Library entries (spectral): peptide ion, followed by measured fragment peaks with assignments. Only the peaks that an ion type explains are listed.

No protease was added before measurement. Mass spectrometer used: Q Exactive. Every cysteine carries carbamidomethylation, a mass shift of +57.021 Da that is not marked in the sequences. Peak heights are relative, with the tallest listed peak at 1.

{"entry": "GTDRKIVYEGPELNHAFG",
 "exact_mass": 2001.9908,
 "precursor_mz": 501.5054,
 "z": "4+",
 "m_z": [223.11,323.15,327.19,350.14,365.19,385.73,431.21,436.23,467.26,531.78,545.25,551.29,558.30,560.29,608.82,658.33,671.38,673.34,729.88,742.46,769.37,770.45,777.90,786.91,933.52,1062.56,1119.58],
 "relInt": [0.14,0.43,0.25,0.13,0.35,0.23,0.38,0.46,0.22,0.14,0.31,0.42,0.27,1.00,0.10,0.24,0.32,0.23,0.26,0.11,0.26,0.43,0.29,0.68,0.11,0.35,0.24],
 "annotation": ["y(2)","internal NHA","b(6)-18^2+","internal YEG","internal LNH","b(7)^2+","y(4)","internal LNHA","b(8)^2+","b(9)^2+","y(5)","b(10)-18^2+","b(5)","b(10)^2+","b(11)^2+","y(6)","b(6)","b(12)^2+","b(13)^2+","a(7)","y(7)-18","b(7)","b(14)-18^2+","b(14)^2+","b(8)","b(9)","b(10)"]}
Confidence: 0.99

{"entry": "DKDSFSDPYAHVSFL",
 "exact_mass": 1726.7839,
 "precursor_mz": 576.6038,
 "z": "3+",
 "m_z": [226.12,244.13,279.17,308.17,331.16,341.15,359.16,372.17,446.19,469.22,471.24,568.29,593.26,632.27,655.32,662.28,673.37,681.80,716.31,795.32,933.48,1126.47],
 "relInt": [0.66,0.42,0.35,0.35,0.13,0.20,0.58,0.36,0.52,0.63,0.14,0.86,0.39,0.15,0.58,0.14,0.18,0.13,0.37,1.00,0.20,0.39],
 "annotation": ["b(2)-18","b(2)","y(2)","internal AHV","a(3)","b(3)-18","b(3)","internal YAH","b(4)","internal PYAH","internal YAHV","internal PYAHV","b(5)","b(11)^2+","internal PYAHVS","b(6)-18","y(6)","b(12)^2+","b(13)-18^2+","b(7)","y(8)","b(10)"]}
Confidence: 0.99

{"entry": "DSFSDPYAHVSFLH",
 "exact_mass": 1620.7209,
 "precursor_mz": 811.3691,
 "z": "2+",
 "m_z": [156.08,169.10,175.07,185.06,187.11,203.07,207.11,209.14,217.10,235.11,237.13,269.16,332.12,332.16,350.13,416.23,419.16,437.17,463.18,469.22,503.26,535.78,568.29,584.32,602.33,739.39,1070.54,1119.47,1185.58,1206.50,1272.59,1335.57,1466.65],
 "relInt": [1.00,0.19,0.08,0.03,0.04,0.08,0.05,0.05,0.04,0.05,0.07,0.06,0.49,0.04,0.20,0.05,0.07,0.05,0.05,0.15,0.28,0.33,0.16,0.14,0.22,0.34,0.51,0.06,0.06,0.06,0.06,0.05,0.06],
 "annotation": ["y(1)","internal VS-18","a(2)","b(2)-18","internal VS","b(2)","internal SF-28","internal HV-28","internal SF-18","internal SF","internal HV","y(2)","b(3)-18","internal PYA","b(3)","y(3)","b(4)-18","b(4)","internal SDPY","internal PYAH","y(4)","y(9)^2+","internal PYAHV","y(5)-18","y(5)","y(6)","y(9)","b(10)","y(10)","b(11)","y(11)","b(12)-18","b(13)"]}
Confidence: 0.99